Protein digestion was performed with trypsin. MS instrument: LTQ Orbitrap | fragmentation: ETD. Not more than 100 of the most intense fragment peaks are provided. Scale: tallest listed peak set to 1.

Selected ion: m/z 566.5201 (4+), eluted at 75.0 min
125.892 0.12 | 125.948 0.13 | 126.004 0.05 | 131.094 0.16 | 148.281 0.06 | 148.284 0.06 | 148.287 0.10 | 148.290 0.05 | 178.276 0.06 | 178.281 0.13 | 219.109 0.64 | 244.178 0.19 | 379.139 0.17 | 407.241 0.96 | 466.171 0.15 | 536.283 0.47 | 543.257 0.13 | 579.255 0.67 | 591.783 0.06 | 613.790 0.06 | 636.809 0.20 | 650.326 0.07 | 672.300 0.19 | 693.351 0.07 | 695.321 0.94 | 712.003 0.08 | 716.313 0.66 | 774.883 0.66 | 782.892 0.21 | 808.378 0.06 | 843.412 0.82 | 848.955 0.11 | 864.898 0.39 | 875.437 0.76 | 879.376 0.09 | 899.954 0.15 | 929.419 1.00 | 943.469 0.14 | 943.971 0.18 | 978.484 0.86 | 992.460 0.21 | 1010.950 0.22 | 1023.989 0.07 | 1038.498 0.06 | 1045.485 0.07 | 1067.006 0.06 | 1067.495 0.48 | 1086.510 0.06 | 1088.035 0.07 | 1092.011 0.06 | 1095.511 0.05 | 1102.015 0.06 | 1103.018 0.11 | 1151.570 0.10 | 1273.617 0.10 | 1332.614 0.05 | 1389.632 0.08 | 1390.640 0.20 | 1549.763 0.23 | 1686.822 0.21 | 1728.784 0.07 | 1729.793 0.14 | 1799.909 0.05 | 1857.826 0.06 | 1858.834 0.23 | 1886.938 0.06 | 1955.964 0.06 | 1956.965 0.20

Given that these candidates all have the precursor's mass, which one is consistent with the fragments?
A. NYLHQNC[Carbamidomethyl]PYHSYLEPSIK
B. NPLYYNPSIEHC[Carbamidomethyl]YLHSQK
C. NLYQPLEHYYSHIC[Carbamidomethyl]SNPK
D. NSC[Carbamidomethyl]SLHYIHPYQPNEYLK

D, peptide NSC[Carbamidomethyl]SLHYIHPYQPNEYLK.

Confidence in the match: high, 99%
Peak identities: 131.094 (z(1)) | 219.109 (c(2)) | 244.178 (z(2)) | 379.139 (c(3)) | 407.241 (z(3)) | 466.171 (c(4)) | 536.283 (z(4)) | 579.255 (c(5)) | 613.790 (c(10)(2+)) | 636.809 (z(10)(2+)) | 650.326 (z(5)) | 693.351 (z(11)(2+)) | 695.321 (c(11)(2+)) | 712.003 (c(17)(3+)) | 716.313 (c(6)) | 774.883 (z(12)(2+)) | 843.412 (z(13)(2+)) | 864.898 (c(14)(2+)) | 875.437 (z(7)) | 879.376 (c(7)) | 899.954 (z(14)(2+)) | 929.419 (c(15)(2+)) | 943.469 (z(15)(2+)) | 943.971 (z(15)(2+)+i) | 992.460 (c(8)) | 1010.950 (c(16)(2+)) | 1038.498 (z(8)) | 1067.006 (z(17)(2+)) | 1067.495 (c(17)(2+)) | 1151.570 (y(9)) | 1273.617 (z(10)+H) | 1389.632 (c(11)) | 1549.763 (z(12)+H) | 1686.822 (z(13)+H) | 1728.784 (c(14)) | 1729.793 (c(14)+i) | 1799.909 (z(14)+H) | 1857.826 (c(15)) | 1886.938 (z(15)+H)